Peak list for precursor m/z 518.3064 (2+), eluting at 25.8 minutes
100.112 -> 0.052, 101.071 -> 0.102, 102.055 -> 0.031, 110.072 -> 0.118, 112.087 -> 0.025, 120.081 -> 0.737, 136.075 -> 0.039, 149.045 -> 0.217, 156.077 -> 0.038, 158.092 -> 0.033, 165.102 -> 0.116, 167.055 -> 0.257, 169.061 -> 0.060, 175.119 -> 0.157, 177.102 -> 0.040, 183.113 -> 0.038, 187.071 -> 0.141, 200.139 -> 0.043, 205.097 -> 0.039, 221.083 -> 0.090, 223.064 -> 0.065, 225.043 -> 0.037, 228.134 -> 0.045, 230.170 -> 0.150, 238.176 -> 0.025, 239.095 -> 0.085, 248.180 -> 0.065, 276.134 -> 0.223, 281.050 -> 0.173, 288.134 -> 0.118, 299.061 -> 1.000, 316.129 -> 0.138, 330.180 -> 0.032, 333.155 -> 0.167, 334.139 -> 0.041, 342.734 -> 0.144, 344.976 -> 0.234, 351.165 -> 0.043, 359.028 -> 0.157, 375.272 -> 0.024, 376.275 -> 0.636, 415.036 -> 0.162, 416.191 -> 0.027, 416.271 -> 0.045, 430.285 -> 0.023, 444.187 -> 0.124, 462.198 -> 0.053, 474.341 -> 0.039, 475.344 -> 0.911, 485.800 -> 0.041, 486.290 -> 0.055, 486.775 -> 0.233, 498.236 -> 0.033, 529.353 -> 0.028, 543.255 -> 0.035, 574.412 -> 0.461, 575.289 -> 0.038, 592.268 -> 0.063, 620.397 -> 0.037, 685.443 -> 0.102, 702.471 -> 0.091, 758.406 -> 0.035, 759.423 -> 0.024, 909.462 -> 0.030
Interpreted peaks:
376.275: y1+ +K(+229.16)
475.344: y2+ +V
574.412: y3+ +V
702.471: y4+ +Q
187.071: b2+ +EG
334.139: b3+ +F
462.198: b4+ +Q
685.443: y4-NH3+
169.061: b2-H2O+
316.129: b3-H2O+
444.187: b4-H2O+
543.255: b5-H2O+
102.055: a1+
177.102: internal-GF-CO
200.139: internal-QV-CO
205.097: internal-GF
228.134: internal-QV
276.134: internal-FQ
333.155: internal-GFQ
101.071: imm. Q
120.081: imm. F
230.170: cleaved tag
Proposed peptide: EGFQVVK(+229.16)
Estimated probability: 99%
Modified residues: a TMT 6/10/11-plex tag on K7; Bond coverage: 5 of 6; Protein: AmmeMemoRadiSam system radical SAM enzyme (amrS, A0A6P1ZC42); Residues: 311-317; Protein's organism: Oceanidesulfovibrio marinus; Measured neutral mass: 1034.598 Da

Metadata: Organism of origin: Oceanidesulfovibrio marinus. Sample details: run type: fraction series; strain: CS1; material: cells. The peptides result from digestion with trypsin. MS2 spectra: HCD, acquired on Q Exactive Plus.